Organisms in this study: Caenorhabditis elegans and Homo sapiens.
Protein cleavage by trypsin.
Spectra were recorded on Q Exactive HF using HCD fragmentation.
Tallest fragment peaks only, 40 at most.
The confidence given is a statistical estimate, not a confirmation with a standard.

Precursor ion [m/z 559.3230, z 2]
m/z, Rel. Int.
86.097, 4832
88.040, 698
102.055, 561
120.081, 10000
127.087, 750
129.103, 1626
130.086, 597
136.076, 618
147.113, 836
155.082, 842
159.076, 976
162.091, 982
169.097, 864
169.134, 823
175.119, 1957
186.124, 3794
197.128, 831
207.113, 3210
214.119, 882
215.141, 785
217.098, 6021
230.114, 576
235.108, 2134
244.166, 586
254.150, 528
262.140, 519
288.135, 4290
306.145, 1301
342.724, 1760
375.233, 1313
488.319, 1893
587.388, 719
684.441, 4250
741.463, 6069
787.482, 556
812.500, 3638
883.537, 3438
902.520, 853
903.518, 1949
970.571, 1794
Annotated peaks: 175.119 = y1 +R, 375.233 = y3 +SI, 488.319 = y4 +L, 587.388 = y5 +V, 684.441 = y6 +P, 342.724 = y6++, 741.463 = y7 +G, 812.500 = y8 +A, 883.537 = y9 +A, 970.571 = y10 +S, 235.108 = b2 +FS, 306.145 = b3 +A, 217.098 = b2-H2O, 288.135 = b3-H2O, 207.113 = a2, 127.087 = internal-GP-CO, 155.082 = internal-GP, 159.076 = internal-SA, 169.134 = internal-PV-CO, 197.128 = internal-PV, 230.114 = internal-SAA, 254.150 = internal-GPV, 86.097 = imm(L/I), 120.081 = imm(F)
Proposed sequence: FSAAGPVLSIR [99%]
Modified residues: none
Chemical formula: C51H84N14O14
Monoisotopic mass: 1116.6291 Da
Error: +2.1 ppm